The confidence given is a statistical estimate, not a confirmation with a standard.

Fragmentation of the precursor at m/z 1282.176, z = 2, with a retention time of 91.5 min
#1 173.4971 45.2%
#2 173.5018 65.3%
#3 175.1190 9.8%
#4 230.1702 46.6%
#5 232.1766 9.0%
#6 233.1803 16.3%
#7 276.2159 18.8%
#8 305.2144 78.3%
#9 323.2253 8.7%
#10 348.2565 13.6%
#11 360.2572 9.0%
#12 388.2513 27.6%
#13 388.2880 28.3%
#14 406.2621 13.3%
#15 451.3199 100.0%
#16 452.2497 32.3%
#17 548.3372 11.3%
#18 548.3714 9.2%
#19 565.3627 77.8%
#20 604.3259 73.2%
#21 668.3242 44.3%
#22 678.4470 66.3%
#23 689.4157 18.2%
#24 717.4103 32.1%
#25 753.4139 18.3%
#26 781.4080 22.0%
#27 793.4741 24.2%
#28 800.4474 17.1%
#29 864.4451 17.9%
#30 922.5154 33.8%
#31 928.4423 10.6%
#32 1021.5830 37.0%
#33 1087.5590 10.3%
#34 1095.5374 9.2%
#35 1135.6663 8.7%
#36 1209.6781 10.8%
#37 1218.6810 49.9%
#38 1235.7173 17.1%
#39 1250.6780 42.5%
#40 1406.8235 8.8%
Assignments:
  451.3199 y1
  565.3627 y2
  678.4470 y3
  793.4741 y4
  922.5154 y5
  1021.5830 y6
  1235.7173 y8
  452.2497 b1
  668.3242 b3
  781.4080 b4
  928.4423 b5
  548.3372 y2-NH3
  1218.6810 y8-NH3
  604.3259 b3-CH4SO
  717.4103 b4-CH4SO
  864.4451 b5-CH4SO
  753.4139 a4
  305.2144 cleaved tag
Sequence: [TMTpro]-M[Oxidation]TDIM[Oxidation]TEGITIVEDINK[TMTpro] (confident, 99%)
Mods: a TMTpro tag on the N-terminus, oxidation on M1, oxidation on M5 and a TMTpro tag on K17 | Theoretical neutral mass: 2562.3418 Da | Explained intensity: 63% | Cleavages seen: 11 of 16 | Organism: Rattus norvegicus | Residues whose order the peaks leave open: T2-D3, T6-I9, T10-I11

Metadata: Sample origin: Rattus norvegicus. Experimental condition: material: whole brain. Enzyme used for proteolysis: trypsin. The mass spectrometer used was Orbitrap Fusion, with HCD as the fragmentation method.